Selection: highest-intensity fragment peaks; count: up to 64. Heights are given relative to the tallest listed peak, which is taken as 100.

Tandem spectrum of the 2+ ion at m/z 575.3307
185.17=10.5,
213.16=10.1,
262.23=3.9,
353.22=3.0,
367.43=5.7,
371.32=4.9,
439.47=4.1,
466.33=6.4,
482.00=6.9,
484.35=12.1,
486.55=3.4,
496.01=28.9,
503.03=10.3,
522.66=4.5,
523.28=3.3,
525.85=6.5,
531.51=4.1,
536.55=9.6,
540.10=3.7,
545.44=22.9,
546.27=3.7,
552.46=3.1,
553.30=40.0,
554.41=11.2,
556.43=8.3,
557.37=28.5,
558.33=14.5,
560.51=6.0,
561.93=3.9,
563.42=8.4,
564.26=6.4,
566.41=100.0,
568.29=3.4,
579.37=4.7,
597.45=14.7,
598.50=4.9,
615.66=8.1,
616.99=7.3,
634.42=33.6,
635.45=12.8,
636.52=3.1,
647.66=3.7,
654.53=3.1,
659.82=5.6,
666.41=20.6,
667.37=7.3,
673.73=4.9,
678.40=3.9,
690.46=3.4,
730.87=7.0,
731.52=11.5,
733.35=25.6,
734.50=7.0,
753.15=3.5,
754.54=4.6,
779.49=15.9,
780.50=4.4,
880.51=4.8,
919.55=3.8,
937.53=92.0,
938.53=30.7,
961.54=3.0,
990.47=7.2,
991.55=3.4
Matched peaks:
  262.23 y2
  553.30 y5
  666.41 y6
  779.49 y7
  880.51 y8
  937.53 y9
  525.85 y10^2
  213.16 b2
  371.32 b4
  484.35 b5
  597.45 b6
  654.53 b7
  919.55 y9-H2O
  353.22 b4-H2O
  466.33 b5-H2O
  579.37 b6-H2O
  185.17 a2
  566.41 parent-H2O^2
  554.41 y5 iso1
  598.50 b6 iso1
  667.37 y6 iso1
  780.50 y7 iso1
  938.53 y9 iso1
Top hit: VIGTLLGSFDK 0.99
Mods: none | Monoisotopic mass: 1148.6441 Da | Explained intensity: 54% | Cleavages seen: 8 of 10 | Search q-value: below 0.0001 | Precursor neutral mass: 1148.647 Da

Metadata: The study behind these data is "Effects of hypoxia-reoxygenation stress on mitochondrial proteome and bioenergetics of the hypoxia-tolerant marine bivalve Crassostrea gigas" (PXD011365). Sample: Magallana gigas. Protein cleavage by trypsin. The fragment scans are low resolution (about ±0.5 m/z).